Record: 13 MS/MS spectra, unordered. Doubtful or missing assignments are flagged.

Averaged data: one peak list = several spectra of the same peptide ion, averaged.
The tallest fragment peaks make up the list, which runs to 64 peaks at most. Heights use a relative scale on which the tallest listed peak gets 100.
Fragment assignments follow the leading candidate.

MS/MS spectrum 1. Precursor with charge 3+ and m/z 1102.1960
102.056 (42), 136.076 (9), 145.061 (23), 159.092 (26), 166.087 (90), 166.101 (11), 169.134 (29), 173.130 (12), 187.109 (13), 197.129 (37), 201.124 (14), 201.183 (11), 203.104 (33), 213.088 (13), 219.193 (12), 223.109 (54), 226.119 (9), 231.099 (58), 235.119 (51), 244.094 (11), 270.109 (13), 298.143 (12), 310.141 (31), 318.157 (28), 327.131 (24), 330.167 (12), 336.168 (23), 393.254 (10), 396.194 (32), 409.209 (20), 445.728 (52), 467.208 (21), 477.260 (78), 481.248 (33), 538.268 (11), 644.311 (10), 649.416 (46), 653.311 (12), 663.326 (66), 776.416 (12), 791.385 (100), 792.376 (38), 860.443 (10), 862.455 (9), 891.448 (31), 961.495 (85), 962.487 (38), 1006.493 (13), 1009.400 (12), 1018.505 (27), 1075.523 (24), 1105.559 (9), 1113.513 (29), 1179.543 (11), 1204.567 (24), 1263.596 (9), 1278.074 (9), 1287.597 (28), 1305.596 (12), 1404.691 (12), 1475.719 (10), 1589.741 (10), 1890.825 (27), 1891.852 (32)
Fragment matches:
y1 166.087
y2 223.109
y3 310.141
y4 409.209
b2 477.260
b4 663.326
b5 791.385
b7 961.495
b8 1018.505
b9 1075.523
b10 1204.567
b11 1305.596
b12 1404.691
b13 1475.719
b14 1589.741
b16 1890.825
b19^2 1113.513
b11-18 1287.597
internal-SG 145.061
internal-PV-28 169.134
internal-TV-28 173.130
internal-VS 187.109
internal-PV 197.129
internal-TV 201.124
internal-ET-28 203.104
internal-DP 213.088
internal-ET 231.099
internal-PH 235.119
internal-GGE 244.094
internal-PHT-18 318.157
internal-ETV 330.167
internal-PHT 336.168
internal-PHTM 467.208
immonium E 102.056
immonium W 159.092
b5 iso1 792.376
b7 iso1 962.487
b16 iso1 1891.852
Peptide call: [+304.2054]-GDGEQVAGGETVANWDPHTMPVITEVSGF, probability 99%

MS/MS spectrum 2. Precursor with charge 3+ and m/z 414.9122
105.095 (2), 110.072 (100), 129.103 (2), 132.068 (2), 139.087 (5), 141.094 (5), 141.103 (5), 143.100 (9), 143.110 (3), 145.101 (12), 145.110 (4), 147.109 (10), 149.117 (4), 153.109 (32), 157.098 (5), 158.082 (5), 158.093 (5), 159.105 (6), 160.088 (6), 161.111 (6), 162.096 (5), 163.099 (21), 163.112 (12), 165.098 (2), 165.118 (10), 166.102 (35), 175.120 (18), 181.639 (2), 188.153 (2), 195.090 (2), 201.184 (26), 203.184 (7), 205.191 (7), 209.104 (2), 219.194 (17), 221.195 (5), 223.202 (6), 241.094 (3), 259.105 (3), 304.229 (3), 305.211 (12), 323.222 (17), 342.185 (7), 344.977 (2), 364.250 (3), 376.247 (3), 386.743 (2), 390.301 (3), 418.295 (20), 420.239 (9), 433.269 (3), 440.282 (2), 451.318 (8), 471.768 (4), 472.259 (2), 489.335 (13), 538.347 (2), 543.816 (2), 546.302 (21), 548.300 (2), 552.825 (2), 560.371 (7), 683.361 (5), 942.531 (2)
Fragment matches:
y1 175.120
y5 546.302
y6 683.361
y6^2 342.185
b1 418.295
b2 489.335
b3 560.371
y1-17 158.093
y4-17 472.259
a1 390.301
internal-GNS-18 241.094
internal-GNS 259.105
immonium H 110.072
intact tag 305.211
Peptide call: [+304.2054]-IAAHGNSLR, probability 99%

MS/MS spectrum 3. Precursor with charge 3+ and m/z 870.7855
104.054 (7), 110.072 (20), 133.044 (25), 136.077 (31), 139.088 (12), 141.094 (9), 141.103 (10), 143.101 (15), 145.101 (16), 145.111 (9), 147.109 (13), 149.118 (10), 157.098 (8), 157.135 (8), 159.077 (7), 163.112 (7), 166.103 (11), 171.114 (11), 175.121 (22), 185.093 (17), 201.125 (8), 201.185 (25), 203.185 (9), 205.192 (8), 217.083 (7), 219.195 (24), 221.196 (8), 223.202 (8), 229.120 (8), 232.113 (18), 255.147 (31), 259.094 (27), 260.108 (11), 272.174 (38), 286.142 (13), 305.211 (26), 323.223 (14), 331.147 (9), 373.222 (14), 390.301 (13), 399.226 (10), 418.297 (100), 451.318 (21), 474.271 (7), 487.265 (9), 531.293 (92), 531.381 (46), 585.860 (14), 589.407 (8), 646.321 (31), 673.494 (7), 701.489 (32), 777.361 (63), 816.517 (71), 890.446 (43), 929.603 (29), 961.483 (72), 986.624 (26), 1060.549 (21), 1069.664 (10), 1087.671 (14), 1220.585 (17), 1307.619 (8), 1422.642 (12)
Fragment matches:
y1 175.121
y2 272.174
y3 373.222
y4 474.271
y5 531.293
y6 646.321
y7 777.361
y8 890.446
y9 961.483
y10 1060.549
y11 1220.585
y12 1307.619
y13 1422.642
b1 418.297
b2 531.381
b4 701.489
b5 816.517
b6 929.603
b7 986.624
b8 1087.671
y2-17 255.147
b8-18 1069.664
a1 390.301
a4 673.494
internal-GT 159.077
internal-IG 171.114
internal-ID-28 201.125
internal-TN[+0.9840] 217.083
internal-ID 229.120
internal-C[+57.0215]V-28 232.113
internal-C[+57.0215]V 260.108
internal-GID 286.142
internal-C[+57.0215]VA 331.147
internal-IGID 399.226
immonium M 104.054
immonium C(cam) 133.044
intact tag 305.211
Peptide call: [+304.2054]-IIGIDLGTTN[+0.9840]SC[+57.0215]VAIMDGTTPR, probability 99%

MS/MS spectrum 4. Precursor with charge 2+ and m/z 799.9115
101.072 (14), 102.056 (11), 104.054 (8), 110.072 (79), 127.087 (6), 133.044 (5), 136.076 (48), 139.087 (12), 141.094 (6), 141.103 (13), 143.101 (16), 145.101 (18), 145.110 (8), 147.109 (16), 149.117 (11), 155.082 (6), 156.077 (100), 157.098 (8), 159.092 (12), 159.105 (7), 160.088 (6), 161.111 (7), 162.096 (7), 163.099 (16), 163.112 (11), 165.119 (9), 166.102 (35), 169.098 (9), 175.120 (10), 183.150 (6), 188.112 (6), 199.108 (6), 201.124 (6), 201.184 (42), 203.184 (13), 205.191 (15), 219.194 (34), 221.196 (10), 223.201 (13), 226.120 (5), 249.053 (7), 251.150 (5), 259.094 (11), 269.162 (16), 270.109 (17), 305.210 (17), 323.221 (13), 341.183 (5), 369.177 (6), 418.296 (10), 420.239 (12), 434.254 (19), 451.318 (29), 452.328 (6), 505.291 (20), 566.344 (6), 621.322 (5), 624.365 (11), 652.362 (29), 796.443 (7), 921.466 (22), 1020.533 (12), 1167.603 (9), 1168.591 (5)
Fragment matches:
y1 156.077
y2 269.162
b1 434.254
b2 505.291
b3 652.362
b6 921.466
b7 1020.533
b8 1167.603
y2-18 251.150
a3 624.365
internal-PGD 270.109
internal-PGDV 369.177
immonium E 102.056
immonium H 110.072
immonium Y 136.076
intact tag 305.210
b8 iso1 1168.591
Peptide call: [+304.2054]-EAFPGDVFYLH, probability 99%

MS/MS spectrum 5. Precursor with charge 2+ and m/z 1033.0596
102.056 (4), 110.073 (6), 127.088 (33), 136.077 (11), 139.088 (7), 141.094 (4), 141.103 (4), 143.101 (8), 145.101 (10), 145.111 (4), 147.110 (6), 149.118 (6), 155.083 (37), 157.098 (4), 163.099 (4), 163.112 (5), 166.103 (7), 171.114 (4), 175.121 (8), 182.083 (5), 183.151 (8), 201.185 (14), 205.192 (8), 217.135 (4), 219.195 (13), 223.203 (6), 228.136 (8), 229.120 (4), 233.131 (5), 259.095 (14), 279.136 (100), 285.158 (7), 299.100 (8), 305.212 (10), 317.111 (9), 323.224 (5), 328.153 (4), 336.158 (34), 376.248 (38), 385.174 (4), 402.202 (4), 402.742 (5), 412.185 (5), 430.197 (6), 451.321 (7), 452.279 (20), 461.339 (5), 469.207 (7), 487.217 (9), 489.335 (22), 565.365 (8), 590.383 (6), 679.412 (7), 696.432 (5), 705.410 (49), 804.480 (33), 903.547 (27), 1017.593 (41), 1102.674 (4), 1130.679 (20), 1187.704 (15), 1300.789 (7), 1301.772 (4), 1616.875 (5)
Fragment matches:
y1 182.083
y2 279.136
y3 336.158
b1 376.248
b2 489.335
b3 590.383
b4 705.410
b5 804.480
b6 903.547
b7 1017.593
b8 1130.679
b9 1187.704
b10 1300.789
b14 1616.875
a2 461.339
a8 1102.674
internal-GP-28 127.088
internal-GP 155.083
internal-IG 171.114
internal-NI 228.136
internal-DL 229.120
internal-NIG 285.158
internal-GGSD 317.111
immonium Y 136.077
intact tag 305.212
b10 iso1 1301.772
Peptide call: [+304.2054]-AITDVVNIGIGGSDLGPY, probability 99%

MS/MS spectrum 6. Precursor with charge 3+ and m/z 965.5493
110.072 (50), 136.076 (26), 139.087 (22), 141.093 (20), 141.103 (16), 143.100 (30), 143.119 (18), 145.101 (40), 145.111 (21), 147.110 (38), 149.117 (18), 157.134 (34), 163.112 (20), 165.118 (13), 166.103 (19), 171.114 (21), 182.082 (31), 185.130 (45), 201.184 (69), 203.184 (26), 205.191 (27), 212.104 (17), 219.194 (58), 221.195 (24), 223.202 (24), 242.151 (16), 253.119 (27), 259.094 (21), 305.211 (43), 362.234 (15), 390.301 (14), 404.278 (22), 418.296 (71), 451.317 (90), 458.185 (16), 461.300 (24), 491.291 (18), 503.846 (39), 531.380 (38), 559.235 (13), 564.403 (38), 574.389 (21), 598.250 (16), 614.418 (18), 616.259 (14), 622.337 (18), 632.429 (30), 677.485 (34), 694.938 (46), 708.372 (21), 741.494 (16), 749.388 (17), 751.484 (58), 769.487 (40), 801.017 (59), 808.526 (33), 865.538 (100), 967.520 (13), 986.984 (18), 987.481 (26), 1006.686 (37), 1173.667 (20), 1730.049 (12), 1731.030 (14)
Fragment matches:
y1 182.082
y2 253.119
b1 362.234
b2 461.300
b3 574.389
b4 1006.686
b4^2 503.846
b8^2 694.938
b9^2 751.484
b10^2 801.017
b11 1730.049
b11^2 865.538
internal-GIA 242.151
internal-PTSGN[+0.9840] 458.185
internal-PTSGN[+0.9840]T 559.235
immonium Y 136.076
intact tag 305.211
b11 iso1 1731.030
Peptide call: [+304.2054]-GVLK[+304.2054]PGVELVEPTSGN[+0.9840]TGIALAY, probability 99%

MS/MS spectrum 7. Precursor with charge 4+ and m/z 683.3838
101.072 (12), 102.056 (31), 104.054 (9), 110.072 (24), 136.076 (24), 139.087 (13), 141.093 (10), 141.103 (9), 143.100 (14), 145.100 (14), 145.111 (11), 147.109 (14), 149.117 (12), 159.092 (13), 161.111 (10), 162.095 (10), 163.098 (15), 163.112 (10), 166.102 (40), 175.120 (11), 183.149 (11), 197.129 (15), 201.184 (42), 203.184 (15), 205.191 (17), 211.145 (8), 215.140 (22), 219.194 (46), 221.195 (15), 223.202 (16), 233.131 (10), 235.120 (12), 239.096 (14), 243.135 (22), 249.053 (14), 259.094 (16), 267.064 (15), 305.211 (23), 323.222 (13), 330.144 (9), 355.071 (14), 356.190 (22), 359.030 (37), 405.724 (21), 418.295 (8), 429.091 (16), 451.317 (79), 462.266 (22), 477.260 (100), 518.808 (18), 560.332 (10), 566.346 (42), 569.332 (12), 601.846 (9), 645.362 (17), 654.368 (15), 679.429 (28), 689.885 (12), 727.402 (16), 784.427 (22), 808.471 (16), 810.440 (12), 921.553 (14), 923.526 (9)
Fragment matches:
y1 451.317
y2 566.346
y3 679.429
y4 808.471
y5 921.553
b2 477.260
b4^2 356.190
b5 810.440
b5^2 405.724
b6 923.526
b6^2 462.266
b7^2 518.808
b8^2 569.332
b12^2 727.402
b13^2 784.427
b8-18^2 560.332
b10-18^2 654.368
b11-18^2 689.885
internal-LT-18 197.129
internal-LT 215.140
internal-PH 235.120
internal-IE 243.135
internal-SAGN 330.144
immonium E 102.056
immonium H 110.072
intact tag 305.211
Peptide call: [+304.2054]-GDPHVLLTTSAGNIELELDK[+304.2054], probability 99%

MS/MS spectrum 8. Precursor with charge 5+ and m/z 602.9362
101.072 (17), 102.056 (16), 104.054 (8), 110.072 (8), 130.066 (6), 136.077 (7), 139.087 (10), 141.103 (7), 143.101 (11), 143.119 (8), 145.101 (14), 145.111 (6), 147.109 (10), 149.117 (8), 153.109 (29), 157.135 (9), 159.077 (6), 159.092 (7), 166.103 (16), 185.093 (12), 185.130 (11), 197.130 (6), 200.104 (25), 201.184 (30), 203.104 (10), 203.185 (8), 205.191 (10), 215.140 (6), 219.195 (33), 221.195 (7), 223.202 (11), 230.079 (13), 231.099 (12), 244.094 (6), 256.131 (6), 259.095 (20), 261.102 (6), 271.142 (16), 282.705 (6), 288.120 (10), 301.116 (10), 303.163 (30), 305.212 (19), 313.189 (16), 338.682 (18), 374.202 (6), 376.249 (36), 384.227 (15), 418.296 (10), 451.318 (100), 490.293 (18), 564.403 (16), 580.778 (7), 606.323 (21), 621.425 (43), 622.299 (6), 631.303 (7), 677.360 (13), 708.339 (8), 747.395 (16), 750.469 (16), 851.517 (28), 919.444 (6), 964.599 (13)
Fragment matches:
y1 451.318
y2 564.403
y2^2 282.705
y3 621.425
y4 750.469
y5 851.517
y6 964.599
b1 376.249
b2 490.293
b5 747.395
b7 919.444
internal-AAG 200.104
internal-GDG 230.079
internal-AGD 244.094
internal-AQA 271.142
internal-TEG 288.120
internal-NDA 301.116
internal-LAQ 313.189
internal-LAQA 384.227
immonium Q 101.072
immonium E 102.056
intact tag 305.212
Peptide call: [+304.2054]-ANDAAGDGTTTATVLAQAIITEGLK[+304.2054], probability 90%

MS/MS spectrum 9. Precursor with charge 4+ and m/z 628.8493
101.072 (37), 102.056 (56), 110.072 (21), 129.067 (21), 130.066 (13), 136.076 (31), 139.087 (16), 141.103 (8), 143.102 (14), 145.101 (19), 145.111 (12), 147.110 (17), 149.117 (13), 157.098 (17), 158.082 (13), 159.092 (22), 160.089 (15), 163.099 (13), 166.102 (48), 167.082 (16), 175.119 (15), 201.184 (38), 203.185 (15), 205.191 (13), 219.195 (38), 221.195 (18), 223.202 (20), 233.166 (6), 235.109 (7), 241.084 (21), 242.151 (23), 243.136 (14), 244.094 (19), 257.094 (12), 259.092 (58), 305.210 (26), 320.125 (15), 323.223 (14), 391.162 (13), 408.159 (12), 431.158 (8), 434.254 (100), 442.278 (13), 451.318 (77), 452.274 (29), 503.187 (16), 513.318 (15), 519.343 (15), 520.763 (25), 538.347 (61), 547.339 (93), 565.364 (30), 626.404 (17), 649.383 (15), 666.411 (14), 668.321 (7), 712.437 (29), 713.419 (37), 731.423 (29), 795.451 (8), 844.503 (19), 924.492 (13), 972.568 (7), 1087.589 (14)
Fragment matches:
y1 451.318
y2 538.347
y3 666.411
y4 795.451
y5 924.492
b1 434.254
b2 547.339
b4 731.423
b5 844.503
b6 972.568
b7 1087.589
y3-17 649.383
a2 519.343
internal-GAL 242.151
internal-DFG 320.125
internal-QDF 391.162
immonium Q 101.072
immonium E 102.056
intact tag 305.210
Peptide call: [+304.2054]-ELPSLQDFGALLEEQSK[+304.2054], probability 99%

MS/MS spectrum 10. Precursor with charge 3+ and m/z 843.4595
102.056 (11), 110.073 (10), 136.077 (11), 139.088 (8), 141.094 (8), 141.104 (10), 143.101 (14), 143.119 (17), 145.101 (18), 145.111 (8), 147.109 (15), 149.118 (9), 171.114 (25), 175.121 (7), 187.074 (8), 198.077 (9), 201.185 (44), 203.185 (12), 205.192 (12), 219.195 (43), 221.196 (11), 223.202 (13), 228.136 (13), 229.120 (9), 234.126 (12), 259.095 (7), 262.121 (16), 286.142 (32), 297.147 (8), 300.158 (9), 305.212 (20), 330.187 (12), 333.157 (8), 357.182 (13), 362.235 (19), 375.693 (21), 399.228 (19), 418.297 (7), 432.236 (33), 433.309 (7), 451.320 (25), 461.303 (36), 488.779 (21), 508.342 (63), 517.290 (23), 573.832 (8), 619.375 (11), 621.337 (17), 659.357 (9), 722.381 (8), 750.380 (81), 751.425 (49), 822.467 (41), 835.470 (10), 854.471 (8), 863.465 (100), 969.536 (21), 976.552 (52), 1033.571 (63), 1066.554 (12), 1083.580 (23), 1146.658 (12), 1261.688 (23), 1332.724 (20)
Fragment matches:
y1 451.320
y2 508.342
y4 751.425
y5 822.467
y6 969.536
y7 1083.580
b1 362.235
b2 461.303
b3 621.337
b4 750.380
b5 863.465
b6 976.552
b7 1033.571
b8 1146.658
b9 1261.688
b10 1332.724
y3-18 619.375
y7-17 1066.554
a2 433.309
a4 722.381
a5 835.470
internal-LG-28 143.119
internal-LG 171.114
internal-DA 187.074
internal-LN 228.136
internal-LD 229.120
internal-NF-28 234.126
internal-NF 262.121
internal-GLD 286.142
internal-LDA 300.158
internal-NFA 333.157
internal-GLDA 357.182
internal-LGLD 399.228
immonium E 102.056
intact tag 305.212
Peptide call: [+304.2054]-GVC[+57.0215]ELLGLDALNFANEGK[+304.2054], probability 99%

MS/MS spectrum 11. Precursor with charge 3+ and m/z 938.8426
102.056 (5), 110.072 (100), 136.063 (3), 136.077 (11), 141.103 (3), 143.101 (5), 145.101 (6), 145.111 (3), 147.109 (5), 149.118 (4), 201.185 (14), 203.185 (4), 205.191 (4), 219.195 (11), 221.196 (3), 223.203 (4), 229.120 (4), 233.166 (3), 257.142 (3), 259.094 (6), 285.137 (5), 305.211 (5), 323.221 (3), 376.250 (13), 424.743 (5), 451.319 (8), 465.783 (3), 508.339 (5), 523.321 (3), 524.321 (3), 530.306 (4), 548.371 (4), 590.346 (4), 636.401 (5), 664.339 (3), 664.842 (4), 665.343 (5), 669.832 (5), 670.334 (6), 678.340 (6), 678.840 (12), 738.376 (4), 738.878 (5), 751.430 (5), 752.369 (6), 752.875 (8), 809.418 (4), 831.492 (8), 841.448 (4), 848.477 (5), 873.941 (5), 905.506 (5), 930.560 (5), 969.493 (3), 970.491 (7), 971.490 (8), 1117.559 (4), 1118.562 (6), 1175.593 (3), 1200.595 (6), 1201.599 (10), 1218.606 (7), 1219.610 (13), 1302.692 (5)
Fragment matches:
y1 451.319
y2 508.339
y4 636.401
y5 751.430
y6 848.477
y6^2 424.743
y7 905.506
b3 590.346
b5 831.492
b6 930.560
b10 1302.692
immonium E 102.056
immonium Y 136.077
intact tag 305.211
Peptide call: [+304.2054]-GIDLQVEAGDFYALLGPN[+0.9840]GAGK[+304.2054], probability 90%

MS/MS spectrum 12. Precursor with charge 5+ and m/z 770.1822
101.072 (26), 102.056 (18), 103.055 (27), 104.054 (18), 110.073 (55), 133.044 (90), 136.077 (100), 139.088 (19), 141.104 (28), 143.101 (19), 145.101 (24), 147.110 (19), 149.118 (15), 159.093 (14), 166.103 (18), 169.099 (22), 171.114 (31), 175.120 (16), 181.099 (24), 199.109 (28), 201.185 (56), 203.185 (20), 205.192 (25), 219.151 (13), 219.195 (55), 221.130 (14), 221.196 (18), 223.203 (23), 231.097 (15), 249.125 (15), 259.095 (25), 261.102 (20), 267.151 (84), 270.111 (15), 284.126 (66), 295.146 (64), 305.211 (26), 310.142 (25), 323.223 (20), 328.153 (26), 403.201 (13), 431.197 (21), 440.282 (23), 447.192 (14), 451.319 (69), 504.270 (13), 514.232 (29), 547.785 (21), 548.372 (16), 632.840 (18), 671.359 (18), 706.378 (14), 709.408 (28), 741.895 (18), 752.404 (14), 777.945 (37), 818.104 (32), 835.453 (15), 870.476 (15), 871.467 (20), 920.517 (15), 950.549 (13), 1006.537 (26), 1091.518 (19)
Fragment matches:
y1 451.319
y5 950.549
immonium Q 101.072
immonium E 102.056
immonium H 110.073
immonium C(cam) 133.044
immonium Y 136.077
intact tag 305.211
Peptide call: [+304.2054]-FFYPADFTFVC[+57.0215]PTELGDVADHYEELQK[+304.2054], probability 60%; or another sequence or form, probability 40%

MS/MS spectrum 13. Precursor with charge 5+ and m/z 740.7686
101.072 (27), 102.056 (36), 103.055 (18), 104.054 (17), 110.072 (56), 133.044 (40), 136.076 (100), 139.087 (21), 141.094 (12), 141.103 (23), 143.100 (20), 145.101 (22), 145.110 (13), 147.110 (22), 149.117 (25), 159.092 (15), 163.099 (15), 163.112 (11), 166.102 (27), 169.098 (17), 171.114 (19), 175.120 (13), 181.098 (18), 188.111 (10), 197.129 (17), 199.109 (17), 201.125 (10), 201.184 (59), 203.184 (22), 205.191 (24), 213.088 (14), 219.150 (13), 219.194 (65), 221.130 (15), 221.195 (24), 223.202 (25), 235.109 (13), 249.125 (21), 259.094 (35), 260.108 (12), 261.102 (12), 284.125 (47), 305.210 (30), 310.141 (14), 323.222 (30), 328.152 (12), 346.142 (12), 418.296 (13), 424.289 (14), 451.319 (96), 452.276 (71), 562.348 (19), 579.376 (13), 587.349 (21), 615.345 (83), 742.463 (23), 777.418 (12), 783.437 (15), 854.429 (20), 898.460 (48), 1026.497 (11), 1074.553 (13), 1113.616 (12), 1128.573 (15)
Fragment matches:
y1 451.319
y2 579.376
y6 1113.616
y12^2 854.429
y16^2 1074.553
b1 452.276
b2 615.345
b4 783.437
b5 898.460
y2-17 562.348
b7-18 1128.573
a1 424.289
a2 587.349
internal-PAD 284.125
internal-PTE-18 310.141
internal-PTE 328.152
immonium Q 101.072
immonium E 102.056
immonium H 110.072
immonium C(cam) 133.044
immonium Y 136.076
intact tag 305.210
Peptide call: [+304.2054]-FYPADFTFVC[+57.0215]PTELGDVADHYEELQK[+304.2054], probability 90%

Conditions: Sample from Escherichia coli. The experiment used HCD for fragmentation.